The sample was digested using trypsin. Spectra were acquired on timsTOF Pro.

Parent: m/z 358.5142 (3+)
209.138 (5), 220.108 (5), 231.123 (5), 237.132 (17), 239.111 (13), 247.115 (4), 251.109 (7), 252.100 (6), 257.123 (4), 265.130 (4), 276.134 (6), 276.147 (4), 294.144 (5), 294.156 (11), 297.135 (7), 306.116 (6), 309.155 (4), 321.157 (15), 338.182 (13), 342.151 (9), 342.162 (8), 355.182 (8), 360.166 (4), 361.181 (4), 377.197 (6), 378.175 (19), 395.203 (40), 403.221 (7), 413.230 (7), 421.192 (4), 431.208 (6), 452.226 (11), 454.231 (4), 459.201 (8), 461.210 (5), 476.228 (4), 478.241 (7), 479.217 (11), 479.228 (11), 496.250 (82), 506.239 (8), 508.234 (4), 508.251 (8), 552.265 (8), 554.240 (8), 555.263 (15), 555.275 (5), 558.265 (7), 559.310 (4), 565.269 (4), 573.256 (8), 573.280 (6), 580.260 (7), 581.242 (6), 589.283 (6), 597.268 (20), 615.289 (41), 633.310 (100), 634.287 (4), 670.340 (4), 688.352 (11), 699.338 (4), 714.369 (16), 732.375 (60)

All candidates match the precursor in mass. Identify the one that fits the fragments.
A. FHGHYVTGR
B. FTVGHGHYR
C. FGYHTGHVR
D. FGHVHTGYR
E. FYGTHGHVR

Option: D; peptide: FGHVHTGYR. b and y ions matched: 4 for A, 1 for B, 0 for C, 6 for D and 0 for E.

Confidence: confident
Annotated peaks: 209.138 = HV-CO internal, 237.132 = HV internal, 294.156 = GHV internal, 321.157 = y2-NH3, 338.182 = y2, 342.151 = b3, 378.175 = y3-NH3, 395.203 = y3, 459.201 = HTGY internal, 478.241 = y4-H2O, 479.228 = y4-NH3, 496.250 = y4, 633.310 = y5, 714.369 = y6-H2O, 732.375 = y6